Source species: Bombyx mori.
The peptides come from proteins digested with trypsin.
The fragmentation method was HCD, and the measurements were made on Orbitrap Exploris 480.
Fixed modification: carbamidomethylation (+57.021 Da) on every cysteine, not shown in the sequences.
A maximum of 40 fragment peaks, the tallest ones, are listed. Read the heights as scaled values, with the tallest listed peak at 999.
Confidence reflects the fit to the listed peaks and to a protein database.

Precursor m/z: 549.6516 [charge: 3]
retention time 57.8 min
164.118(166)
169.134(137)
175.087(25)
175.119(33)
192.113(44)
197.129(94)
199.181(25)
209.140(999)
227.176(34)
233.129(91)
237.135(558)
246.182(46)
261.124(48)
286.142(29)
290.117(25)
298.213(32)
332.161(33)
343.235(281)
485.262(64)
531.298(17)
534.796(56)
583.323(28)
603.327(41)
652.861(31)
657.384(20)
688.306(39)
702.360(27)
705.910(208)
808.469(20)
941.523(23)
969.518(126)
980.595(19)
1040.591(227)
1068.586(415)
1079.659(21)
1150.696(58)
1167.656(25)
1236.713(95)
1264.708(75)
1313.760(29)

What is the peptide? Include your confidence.
HVPYAVDRPVAVPVK (99%)

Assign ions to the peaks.
y2	246.182
y3	343.235
y9	980.595
y10	1079.659
y11	1150.696
y12	1313.760
y12++	657.384
y13++	705.910
b2	237.135
b11++	603.327
b12++	652.861
a2	209.140
internal VP-CO	169.134
internal VP	197.129
internal PY-CO	233.129
internal PY	261.124
internal AVD	286.142
internal PYA	332.161
internal PYAVDR	702.360

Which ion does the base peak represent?
m/z 209.140 is identified as a2, representing the first 2 residues (HV), charge 1+, minus CO.

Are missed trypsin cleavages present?
None were missed.

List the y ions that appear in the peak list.
y2, y3, y9, y10, y11, y12 and y13.